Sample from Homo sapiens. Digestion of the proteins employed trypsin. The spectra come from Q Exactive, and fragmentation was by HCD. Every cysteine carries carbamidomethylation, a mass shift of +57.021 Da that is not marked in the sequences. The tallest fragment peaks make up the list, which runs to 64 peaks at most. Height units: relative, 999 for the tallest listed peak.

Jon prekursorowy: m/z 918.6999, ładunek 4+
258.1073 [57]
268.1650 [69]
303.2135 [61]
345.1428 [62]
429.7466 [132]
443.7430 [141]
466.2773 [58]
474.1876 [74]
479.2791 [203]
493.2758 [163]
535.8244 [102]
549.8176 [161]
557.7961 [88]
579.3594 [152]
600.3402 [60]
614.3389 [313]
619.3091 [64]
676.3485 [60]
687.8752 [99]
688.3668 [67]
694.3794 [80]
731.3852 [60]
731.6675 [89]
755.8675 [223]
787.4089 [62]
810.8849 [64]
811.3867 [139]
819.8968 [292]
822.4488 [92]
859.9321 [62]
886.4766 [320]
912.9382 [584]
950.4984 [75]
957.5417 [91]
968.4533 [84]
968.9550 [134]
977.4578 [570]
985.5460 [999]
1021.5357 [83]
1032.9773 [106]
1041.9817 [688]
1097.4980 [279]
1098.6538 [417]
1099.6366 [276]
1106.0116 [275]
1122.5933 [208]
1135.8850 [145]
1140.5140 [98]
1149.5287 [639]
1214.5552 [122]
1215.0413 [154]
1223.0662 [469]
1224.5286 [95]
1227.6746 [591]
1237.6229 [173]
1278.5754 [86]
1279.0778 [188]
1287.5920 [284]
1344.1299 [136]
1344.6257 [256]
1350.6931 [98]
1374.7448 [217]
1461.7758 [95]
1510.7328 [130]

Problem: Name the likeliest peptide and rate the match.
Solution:
* GPLTFRDVVIEFSQEEWQCLDTAQQDLYRK [99%]

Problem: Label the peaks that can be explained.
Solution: 303.2135 (y2) | 466.2773 (y3) | 579.3594 (y4) | 694.3794 (y5) | 822.4488 (y6) | 950.4984 (y7) | 1021.5357 (y8) | 1122.5933 (y9) | 1237.6229 (y10) | 619.3091 (y10++) | 1350.6931 (y11) | 1510.7328 (y12) | 755.8675 (y12++) | 819.8968 (y13++) | 912.9382 (y14++) | 977.4578 (y15++) | 1041.9817 (y16++) | 1106.0116 (y17++) | 1149.5287 (y18++) | 1223.0662 (y19++) | 1287.5920 (y20++) | 1344.1299 (y21++) | 268.1650 (b3) | 787.4089 (b7) | 886.4766 (b8) | 443.7430 (b8++) | 985.5460 (b9) | 493.2758 (b9++) | 549.8176 (b10++) | 1227.6746 (b11) | 614.3389 (b11++) | 1374.7448 (b12) | 687.8752 (b12++) | 1461.7758 (b13) | 731.3852 (b13++) | 859.9321 (b15++) | 810.8849 (y13-H2O++) | 811.3867 (y13-NH3++) | 968.4533 (y15-H2O++) | 968.9550 (y15-NH3++) | 1032.9773 (y16-H2O++) | 1097.4980 (y17-NH3++) | 1140.5140 (y18-H2O++) | 1214.5552 (y19-NH3++) | 1278.5754 (y20-H2O++) | 1279.0778 (y20-NH3++) | 258.1073 (int. QE) | 345.1428 (int. SQE) | 1344.6257 (y21++ iso1)

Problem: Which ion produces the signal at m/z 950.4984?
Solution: m/z 950.4984 = y7; the last 7 residues (QQDLYRK), charge 1+.

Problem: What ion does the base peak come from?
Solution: The annotation at m/z 985.5460 is b9, which stands for the first 9 residues (GPLTFRDVV), charge 1+.

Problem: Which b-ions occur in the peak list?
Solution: b3, b7, b8, b9, b10, b11, b12, b13 and b15.